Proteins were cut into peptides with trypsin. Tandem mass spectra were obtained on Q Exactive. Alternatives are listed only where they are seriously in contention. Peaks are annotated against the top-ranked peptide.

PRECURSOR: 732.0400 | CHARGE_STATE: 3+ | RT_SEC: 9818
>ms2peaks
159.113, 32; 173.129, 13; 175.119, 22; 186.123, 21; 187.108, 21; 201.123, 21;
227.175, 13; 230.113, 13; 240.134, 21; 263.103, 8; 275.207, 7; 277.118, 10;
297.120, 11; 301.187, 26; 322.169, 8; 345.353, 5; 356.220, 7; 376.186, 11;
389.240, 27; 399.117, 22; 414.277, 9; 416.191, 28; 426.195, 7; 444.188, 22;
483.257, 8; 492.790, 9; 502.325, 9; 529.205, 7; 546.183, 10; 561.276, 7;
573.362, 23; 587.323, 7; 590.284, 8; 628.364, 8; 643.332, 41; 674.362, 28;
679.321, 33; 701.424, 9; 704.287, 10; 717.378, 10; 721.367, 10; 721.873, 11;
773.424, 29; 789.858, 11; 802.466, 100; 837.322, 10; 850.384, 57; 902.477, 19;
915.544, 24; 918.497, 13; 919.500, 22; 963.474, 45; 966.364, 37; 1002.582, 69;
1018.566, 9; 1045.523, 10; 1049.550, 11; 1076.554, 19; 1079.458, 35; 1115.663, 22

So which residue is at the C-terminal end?
Lysine (K).

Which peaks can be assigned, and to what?
y7 802.466, y9 1002.582, b8 966.364, b9 1079.458, y3 389.240, y8 915.544, y5 573.362, y10 1115.663, b2-H2O 240.134, b7 837.322, b6-H2O 704.287, y9-H2O 2+ 492.790, y6 701.424, y4 502.325, EIL internal 356.220, b4-H2O 426.195

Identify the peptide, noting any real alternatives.
EKGEYDDEILSLTQAILEK (confidence 0.99)